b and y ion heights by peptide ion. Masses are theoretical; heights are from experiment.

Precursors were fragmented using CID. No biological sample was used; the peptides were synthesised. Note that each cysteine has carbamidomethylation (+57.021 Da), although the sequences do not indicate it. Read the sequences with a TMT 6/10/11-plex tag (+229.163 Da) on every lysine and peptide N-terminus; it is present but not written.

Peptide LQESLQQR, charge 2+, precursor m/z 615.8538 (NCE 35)
MZ 175.119 relInt 4 ion y(1)
MZ 303.178 relInt 7 ion y(2)
MZ 316.180 relInt 4 ion y(5)++
MZ 343.254 relInt 40 ion b(1)
MZ 380.701 relInt 10 ion y(6)++
MZ 431.236 relInt 11 ion y(3)
MZ 444.730 relInt 1 ion y(7)++
MZ 471.313 relInt 37 ion b(2)
MZ 544.320 relInt 9 ion y(4)
MZ 600.355 relInt 94 ion b(3)
MZ 631.352 relInt 100 ion y(5)
MZ 687.387 relInt 56 ion b(4)
MZ 760.395 relInt 28 ion y(6)
MZ 800.472 relInt 61 ion b(5)
MZ 888.453 relInt 79 ion y(7)
MZ 928.530 relInt 63 ion b(6)
MZ 1056.589 relInt 47 ion b(7)

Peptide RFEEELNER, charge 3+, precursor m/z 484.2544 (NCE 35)
MZ 175.119 relInt 19 ion y(1)
MZ 193.639 relInt 2 ion b(1)++
MZ 304.162 relInt 3 ion y(2)
MZ 331.695 relInt 14 ion b(3)++
MZ 386.271 relInt 2 ion b(1)
MZ 396.216 relInt 15 ion b(4)++
MZ 418.204 relInt 9 ion y(3)
MZ 460.737 relInt 21 ion b(5)++
MZ 517.279 relInt 7 ion b(6)++
MZ 531.289 relInt 14 ion y(4)
MZ 574.301 relInt 18 ion b(7)++
MZ 638.822 relInt 100 ion b(8)++
MZ 660.331 relInt 12 ion y(5)
MZ 662.382 relInt 2 ion b(3)
MZ 789.374 relInt 6 ion y(6)

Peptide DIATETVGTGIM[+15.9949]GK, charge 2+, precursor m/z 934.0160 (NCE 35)
MZ 345.197 relInt 42 ion b(1)
MZ 376.276 relInt 12 ion y(1)
MZ 433.297 relInt 28 ion y(2)
MZ 458.281 relInt 35 ion b(2)
MZ 529.318 relInt 41 ion b(3)
MZ 580.333 relInt 20 ion y(3)
MZ 619.337 relInt 1 ion y(10)++
MZ 630.366 relInt 30 ion b(4)
MZ 693.417 relInt 6 ion y(4)
MZ 705.379 relInt 3 ion y(12)++
MZ 750.438 relInt 35 ion y(5)
MZ 759.409 relInt 74 ion b(5)
MZ 761.921 relInt 3 ion y(13)++
MZ 851.486 relInt 20 ion y(6)
MZ 860.456 relInt 60 ion b(6)
MZ 908.507 relInt 100 ion y(7)
MZ 959.525 relInt 57 ion b(7)
MZ 1007.576 relInt 26 ion y(8)
MZ 1016.546 relInt 32 ion b(8)
MZ 1108.623 relInt 43 ion y(9)
MZ 1117.594 relInt 30 ion b(9)
MZ 1174.615 relInt 19 ion b(10)
MZ 1237.666 relInt 16 ion y(10)
MZ 1287.699 relInt 30 ion b(11)
MZ 1338.714 relInt 27 ion y(11)
MZ 1409.751 relInt 25 ion y(12)
MZ 1434.735 relInt 10 ion b(12)
MZ 1491.756 relInt 6 ion b(13)
MZ 1522.835 relInt 15 ion y(13)

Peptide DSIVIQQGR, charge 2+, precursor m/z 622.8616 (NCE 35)
MZ 175.119 relInt 2 ion y(1)
MZ 232.140 relInt 3 ion y(2)
MZ 301.174 relInt 2 ion y(5)++
MZ 345.197 relInt 50 ion b(1)
MZ 350.709 relInt 2 ion y(6)++
MZ 360.199 relInt 9 ion y(3)
MZ 432.229 relInt 33 ion b(2)
MZ 488.258 relInt 18 ion y(4)
MZ 545.313 relInt 55 ion b(3)
MZ 601.342 relInt 58 ion y(5)
MZ 644.382 relInt 100 ion b(4)
MZ 700.410 relInt 43 ion y(6)
MZ 757.466 relInt 65 ion b(5)
MZ 813.494 relInt 27 ion y(7)
MZ 885.524 relInt 38 ion b(6)
MZ 900.526 relInt 81 ion y(8)
MZ 1013.583 relInt 14 ion b(7)
MZ 1070.604 relInt 27 ion b(8)

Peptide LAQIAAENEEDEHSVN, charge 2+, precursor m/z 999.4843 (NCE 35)
MZ 343.254 relInt 5 ion b(1)
MZ 414.291 relInt 7 ion b(2)
MZ 456.220 relInt 6 ion y(4)
MZ 542.350 relInt 17 ion b(3)
MZ 585.263 relInt 6 ion y(5)
MZ 655.434 relInt 22 ion b(4)
MZ 700.290 relInt 2 ion y(6)
MZ 726.471 relInt 25 ion b(5)
MZ 797.508 relInt 17 ion b(6)
MZ 829.332 relInt 3 ion y(7)
MZ 840.407 relInt 90 ion b(13)++
MZ 883.923 relInt 100 ion b(14)++
MZ 926.551 relInt 30 ion b(7)
MZ 933.458 relInt 31 ion b(15)++
MZ 958.375 relInt 5 ion y(8)
MZ 1040.594 relInt 9 ion b(8)
MZ 1072.418 relInt 6 ion y(9)
MZ 1169.636 relInt 16 ion b(9)
MZ 1201.460 relInt 3 ion y(10)
MZ 1272.497 relInt 6 ion y(11)
MZ 1298.679 relInt 16 ion b(10)
MZ 1343.535 relInt 7 ion y(12)
MZ 1413.706 relInt 42 ion b(11)
MZ 1456.619 relInt 3 ion y(13)
MZ 1542.749 relInt 50 ion b(12)
MZ 1655.714 relInt 2 ion y(15)

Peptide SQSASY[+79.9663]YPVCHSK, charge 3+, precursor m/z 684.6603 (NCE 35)
MZ 300.687 relInt 20 ion y(3)++
MZ 317.202 relInt 4 ion b(1)
MZ 376.276 relInt 36 ion y(1)
MZ 380.702 relInt 78 ion y(4)++
MZ 430.237 relInt 9 ion y(5)++
MZ 445.261 relInt 20 ion b(2)
MZ 463.308 relInt 100 ion y(2)
MZ 478.763 relInt 88 ion y(6)++
MZ 532.293 relInt 9 ion b(3)
MZ 560.295 relInt 20 ion y(7)++
MZ 600.367 relInt 62 ion y(3)
MZ 603.330 relInt 37 ion b(4)
MZ 690.362 relInt 5 ion b(5)
MZ 725.325 relInt 9 ion y(9)++
MZ 760.397 relInt 66 ion y(4)
MZ 795.336 relInt 15 ion b(11)++
MZ 804.360 relInt 10 ion y(11)++
MZ 838.852 relInt 12 ion b(12)++
MZ 859.466 relInt 20 ion y(5)
MZ 868.389 relInt 1 ion y(12)++
MZ 933.392 relInt 35 ion b(6)
MZ 956.518 relInt 34 ion y(6)
MZ 1096.455 relInt 77 ion b(7)
MZ 1119.582 relInt 2 ion y(7)
MZ 1193.508 relInt 3 ion b(8)
MZ 1292.576 relInt 47 ion b(9)
MZ 1362.611 relInt 2 ion y(8)
MZ 1452.607 relInt 8 ion b(10)

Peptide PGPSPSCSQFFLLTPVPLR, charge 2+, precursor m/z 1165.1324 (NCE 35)
MZ 384.244 relInt 18 ion b(2)
MZ 385.256 relInt 12 ion y(3)
MZ 481.297 relInt 4 ion b(3)
MZ 484.324 relInt 4 ion y(4)
MZ 568.329 relInt 67 ion b(4)
MZ 581.377 relInt 90 ion y(5)
MZ 665.382 relInt 12 ion b(5)
MZ 682.425 relInt 53 ion y(6)
MZ 752.414 relInt 18 ion b(6)
MZ 789.429 relInt 6 ion y(13)++
MZ 795.509 relInt 43 ion y(7)
MZ 832.945 relInt 10 ion y(14)++
MZ 881.471 relInt 29 ion y(15)++
MZ 908.593 relInt 31 ion y(8)
MZ 912.445 relInt 22 ion b(7)
MZ 924.987 relInt 4 ion y(16)++
MZ 973.514 relInt 10 ion y(17)++
MZ 999.477 relInt 20 ion b(8)
MZ 1002.025 relInt 16 ion y(18)++
MZ 1055.661 relInt 37 ion y(9)
MZ 1127.535 relInt 47 ion b(9)
MZ 1202.730 relInt 29 ion y(10)
MZ 1274.604 relInt 39 ion b(10)
MZ 1330.788 relInt 10 ion y(11)
MZ 1417.820 relInt 35 ion y(12)
MZ 1421.672 relInt 35 ion b(11)
MZ 1534.756 relInt 53 ion b(12)
MZ 1577.851 relInt 20 ion y(13)
MZ 1647.840 relInt 75 ion b(13)
MZ 1664.883 relInt 12 ion y(14)
MZ 1748.888 relInt 61 ion b(14)
MZ 1761.936 relInt 100 ion y(15)
MZ 1845.941 relInt 4 ion b(15)
MZ 1848.968 relInt 4 ion y(16)
MZ 1945.009 relInt 20 ion b(16)
MZ 1946.020 relInt 98 ion y(17)